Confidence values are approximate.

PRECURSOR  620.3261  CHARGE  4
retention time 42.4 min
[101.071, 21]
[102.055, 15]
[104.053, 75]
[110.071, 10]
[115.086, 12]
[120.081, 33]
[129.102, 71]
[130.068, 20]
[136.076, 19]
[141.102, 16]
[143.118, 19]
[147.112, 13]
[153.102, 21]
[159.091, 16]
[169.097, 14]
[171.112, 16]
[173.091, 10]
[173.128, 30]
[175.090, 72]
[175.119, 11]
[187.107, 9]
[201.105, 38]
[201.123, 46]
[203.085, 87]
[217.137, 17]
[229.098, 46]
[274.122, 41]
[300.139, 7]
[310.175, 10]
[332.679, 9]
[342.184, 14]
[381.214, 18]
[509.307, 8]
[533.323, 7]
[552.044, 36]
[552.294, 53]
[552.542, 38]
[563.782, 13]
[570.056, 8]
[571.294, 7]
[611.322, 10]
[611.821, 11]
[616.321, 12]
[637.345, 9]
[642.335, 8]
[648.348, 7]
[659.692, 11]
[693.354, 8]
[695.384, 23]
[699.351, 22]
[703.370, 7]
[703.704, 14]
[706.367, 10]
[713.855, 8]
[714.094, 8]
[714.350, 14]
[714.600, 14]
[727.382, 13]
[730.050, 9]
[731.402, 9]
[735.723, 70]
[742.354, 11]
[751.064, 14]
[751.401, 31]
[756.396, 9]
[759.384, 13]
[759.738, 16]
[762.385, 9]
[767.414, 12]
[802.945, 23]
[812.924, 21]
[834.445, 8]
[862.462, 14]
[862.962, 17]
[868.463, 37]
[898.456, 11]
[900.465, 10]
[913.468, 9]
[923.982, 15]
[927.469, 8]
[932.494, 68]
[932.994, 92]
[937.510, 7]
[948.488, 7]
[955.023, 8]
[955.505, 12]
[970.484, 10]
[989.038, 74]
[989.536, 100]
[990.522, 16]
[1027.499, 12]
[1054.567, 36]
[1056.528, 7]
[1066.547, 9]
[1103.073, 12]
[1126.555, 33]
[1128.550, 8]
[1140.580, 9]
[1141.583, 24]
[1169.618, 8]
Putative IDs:
* MAAPMIQMARPTIEELWKAYK [99%]
Modifications: none | Molecular formula: C112H180N28O29S3 | Calculated mass: 2477.2633 Da | Precursor error: +4.8 ppm | Explained intensity: 57% | Cleavages seen: 15 of 20 | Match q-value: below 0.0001 | Species: Akkermansia muciniphila | Precursor neutral mass: 2477.275 Da | Residues whose order the peaks leave open: M1-A2, R10-I13, E15-L16
Peak assignments: 147.11 y1, 310.18 y2, 381.21 y3, 509.31 y4, 695.38 y5, 937.51 y7, 1066.55 y8, 767.41 y12^2, 802.95 y13^2, 868.46 y14^2, 932.49 y15^2, 989.04 y16^2, 659.69 y16^3, 1054.57 y17^2, 703.37 y17^3, 1103.07 y18^2, 735.72 y18^3, 552.04 y18^4, 203.09 b2, 274.12 b3, 129.10 y1-H2O, 923.98 y15-NH3^2, 762.39 b14-H2O^2, 175.09 a2, 300.14 APM internal, 342.18 PMI internal, 101.07 imm. Q, 102.06 imm. E, 104.05 imm. M, 136.08 imm. Y, 159.09 imm. W, 552.29 y18^4 isotope, 552.54 y18^4 2nd isotope, 703.70 y17^3 isotope, 932.99 y15^2 isotope, 989.54 y16^2 isotope

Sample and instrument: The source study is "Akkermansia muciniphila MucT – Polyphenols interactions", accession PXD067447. In terms of species, the sample is from Akkermansia muciniphila ATCC BAA-835. Protein cleavage by trypsin. Instrument: Orbitrap Exploris 480, HCD.